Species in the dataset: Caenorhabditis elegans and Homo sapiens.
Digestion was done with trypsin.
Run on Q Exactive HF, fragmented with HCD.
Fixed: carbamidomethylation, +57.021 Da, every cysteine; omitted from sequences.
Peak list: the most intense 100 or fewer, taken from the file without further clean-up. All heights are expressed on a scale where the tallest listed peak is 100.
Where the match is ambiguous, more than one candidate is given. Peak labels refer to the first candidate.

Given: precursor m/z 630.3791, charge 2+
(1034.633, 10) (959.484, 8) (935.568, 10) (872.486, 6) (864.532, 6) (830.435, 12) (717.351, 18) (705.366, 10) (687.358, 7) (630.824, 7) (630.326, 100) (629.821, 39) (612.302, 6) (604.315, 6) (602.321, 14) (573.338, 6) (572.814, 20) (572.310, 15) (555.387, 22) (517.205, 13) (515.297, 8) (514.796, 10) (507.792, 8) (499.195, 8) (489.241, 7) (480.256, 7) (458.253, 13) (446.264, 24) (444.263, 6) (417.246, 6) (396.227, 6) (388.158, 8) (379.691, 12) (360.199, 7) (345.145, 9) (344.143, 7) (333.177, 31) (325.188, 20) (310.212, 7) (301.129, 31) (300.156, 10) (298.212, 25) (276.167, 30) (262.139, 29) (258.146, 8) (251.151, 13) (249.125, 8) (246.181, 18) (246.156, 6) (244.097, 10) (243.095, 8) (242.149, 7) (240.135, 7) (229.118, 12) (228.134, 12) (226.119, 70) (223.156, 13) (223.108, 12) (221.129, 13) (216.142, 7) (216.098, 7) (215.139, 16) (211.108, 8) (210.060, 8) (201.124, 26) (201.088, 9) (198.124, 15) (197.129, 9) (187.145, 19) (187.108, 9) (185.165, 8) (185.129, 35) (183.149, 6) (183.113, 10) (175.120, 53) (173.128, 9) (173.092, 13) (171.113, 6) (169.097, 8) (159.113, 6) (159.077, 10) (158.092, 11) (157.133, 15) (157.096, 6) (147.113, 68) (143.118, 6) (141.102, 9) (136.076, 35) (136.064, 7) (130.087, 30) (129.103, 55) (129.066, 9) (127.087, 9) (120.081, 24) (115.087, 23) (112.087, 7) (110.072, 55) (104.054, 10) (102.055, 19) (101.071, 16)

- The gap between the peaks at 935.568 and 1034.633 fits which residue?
  The residue matching the gap of 99.065 is valine (V), residue mass 99.068.

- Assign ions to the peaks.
  147.11 = y1, 246.18 = y2, 555.39 = y5, 864.53 = y8, 935.57 = y9, 1034.63 = y10, 226.12 = b2, 325.19 = b3, 396.23 = b4, 604.32 = b6, 705.37 = b7, 458.25 = b9 2+, 507.79 = b10 2+, 129.10 = y1-H2O, 130.09 = y1-NH3, 573.34 = y11-NH3 2+, 687.36 = b7-H2O, 198.12 = a2, 242.15 = int(VAA), 310.21 = int(PLV), 101.07 = Q immonium, 110.07 = H immonium

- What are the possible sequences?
  PQVAAHTPLVVK
Posterior probability: 0.99

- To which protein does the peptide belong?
  Probable glutamine--tRNA ligase (qars-1, O62431, Caenorhabditis elegans), residues 60 to 71.

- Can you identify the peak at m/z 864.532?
  The annotation at m/z 864.532 is y8, which stands for the last 8 residues (AHTPLVVK), charge 1+.

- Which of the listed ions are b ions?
  b2, b3, b4, b6, b7, b9 and b10.

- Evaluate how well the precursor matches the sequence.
  Calc. m/z 630.3772, error +3.1 ppm.